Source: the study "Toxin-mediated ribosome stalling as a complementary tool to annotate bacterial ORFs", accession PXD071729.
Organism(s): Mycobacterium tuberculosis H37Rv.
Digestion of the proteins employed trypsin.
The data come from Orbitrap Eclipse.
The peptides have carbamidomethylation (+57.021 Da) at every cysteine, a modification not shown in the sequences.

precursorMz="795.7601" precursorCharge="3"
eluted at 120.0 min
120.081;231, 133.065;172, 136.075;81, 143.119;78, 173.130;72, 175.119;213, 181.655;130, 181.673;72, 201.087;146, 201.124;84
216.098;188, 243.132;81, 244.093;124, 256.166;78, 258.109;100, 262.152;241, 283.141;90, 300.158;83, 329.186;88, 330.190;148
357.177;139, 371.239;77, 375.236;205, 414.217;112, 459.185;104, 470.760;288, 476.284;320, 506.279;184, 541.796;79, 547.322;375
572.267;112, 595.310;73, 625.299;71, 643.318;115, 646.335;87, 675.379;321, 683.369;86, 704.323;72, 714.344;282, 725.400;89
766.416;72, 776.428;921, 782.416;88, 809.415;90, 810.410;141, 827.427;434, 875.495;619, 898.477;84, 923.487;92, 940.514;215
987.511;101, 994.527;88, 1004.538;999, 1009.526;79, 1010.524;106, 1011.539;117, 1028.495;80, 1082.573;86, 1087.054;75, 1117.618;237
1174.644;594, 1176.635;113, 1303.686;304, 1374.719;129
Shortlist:
  SQNELAALLAAEGIEVTQATLSR: 99%
Modifications: none; Formula: C101H173N29O37; Theoretical neutral mass: 2384.2547 Da; Bond coverage: 19 of 22; From protein: Arginine repressor (argR, P9WPY9)
Assigned peaks: 175.119 (y1), 262.152 (y2), 375.236 (y3), 476.284 (y4), 547.322 (y5), 675.379 (y6), 776.428 (y7), 875.495 (y8), 1004.538 (y9), 1117.618 (y10), 1174.644 (y11), 1303.686 (y12), 1374.719 (y13), 216.098 (b2), 459.185 (b4), 572.267 (b5), 714.344 (b7), 827.427 (b8), 940.514 (b9), 1011.539 (b10), 1082.573 (b11), 329.186 (y6-H2O++), 987.511 (y9-NH3), 625.299 (b6-H2O), 809.415 (b8-H2O), 810.410 (b8-NH3), 923.487 (b9-NH3), 994.527 (b10-NH3), 173.130 (VT-CO internal), 201.087 (AE internal), 201.124 (VT internal), 243.132 (EL internal), 244.093 (NE internal), 256.166 (LAA internal), 258.109 (AEG internal), 300.158 (EGI internal), 357.177 (NEL internal)